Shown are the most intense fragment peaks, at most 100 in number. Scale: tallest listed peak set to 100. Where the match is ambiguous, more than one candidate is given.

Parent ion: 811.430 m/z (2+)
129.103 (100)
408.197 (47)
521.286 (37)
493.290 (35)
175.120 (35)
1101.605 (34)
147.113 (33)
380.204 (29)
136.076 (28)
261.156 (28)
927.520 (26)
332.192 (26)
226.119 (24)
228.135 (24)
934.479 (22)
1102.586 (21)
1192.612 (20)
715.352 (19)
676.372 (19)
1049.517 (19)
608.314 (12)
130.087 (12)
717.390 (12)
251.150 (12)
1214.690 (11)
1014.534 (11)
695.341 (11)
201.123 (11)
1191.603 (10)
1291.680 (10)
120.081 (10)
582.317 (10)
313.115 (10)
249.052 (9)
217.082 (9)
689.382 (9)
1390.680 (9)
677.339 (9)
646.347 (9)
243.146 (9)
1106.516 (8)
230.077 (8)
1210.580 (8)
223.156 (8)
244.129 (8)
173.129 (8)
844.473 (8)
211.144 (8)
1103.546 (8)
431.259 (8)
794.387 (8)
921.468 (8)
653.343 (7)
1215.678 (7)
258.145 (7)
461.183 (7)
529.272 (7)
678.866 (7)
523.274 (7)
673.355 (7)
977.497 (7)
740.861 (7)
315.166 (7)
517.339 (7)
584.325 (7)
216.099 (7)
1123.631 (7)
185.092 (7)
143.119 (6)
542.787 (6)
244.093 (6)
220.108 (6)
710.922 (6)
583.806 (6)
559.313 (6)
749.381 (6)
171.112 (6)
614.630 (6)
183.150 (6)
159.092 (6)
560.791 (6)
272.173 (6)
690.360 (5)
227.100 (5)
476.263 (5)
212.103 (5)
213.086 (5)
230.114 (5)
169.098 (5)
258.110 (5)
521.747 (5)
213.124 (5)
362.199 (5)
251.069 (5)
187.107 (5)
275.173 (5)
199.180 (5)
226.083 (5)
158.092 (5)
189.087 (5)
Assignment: GGGVHLSSPLASGAVANK (90%)
Mods: none | Formula: C69H116N22O23 | Monoisotopic mass: 1620.8584 Da | Matched intensity: 50% | Source protein: Cytochrome b-c1 complex subunit 1, mitochondrial (UQCRC1, P31930) | Residues: 319-336 | Residues the ladder does not order: G1-V4, P9-L10
Peak annotations: 129.103: y1-H2O; 130.087: y1-NH3; 147.113: y1; 216.099: internal ASG; 228.135: internal GAV; 243.146: y2-H2O; 244.129: y2-NH3; 261.156: y2; 315.166: y3-NH3; 332.192: y3; 380.204: a5; 408.197: b5; 431.259: y4; 493.290: a6; 521.286: b6; 523.274: b12-H2O++; 542.787: y12-NH3++; 559.313: y6; 560.791: b13++; 608.314: b7; 646.347: y7; 676.372: y14++; 677.339: b8-H2O; 695.341: b8; 717.390: y8; 927.520: y10; 1101.605: y12; 1102.586: b13-H2O; 1191.603: b14; 1214.690: y13

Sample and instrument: The material is from Homo sapiens. Sample conditions: material: colon mucosa biopsy (sigmoid); clinical group: ulcerative colitis (non-inflamed tissue); method: nanoLC C18, Q Exactive Plus, positive DDA, label-free. Which fragmentation method? HCD.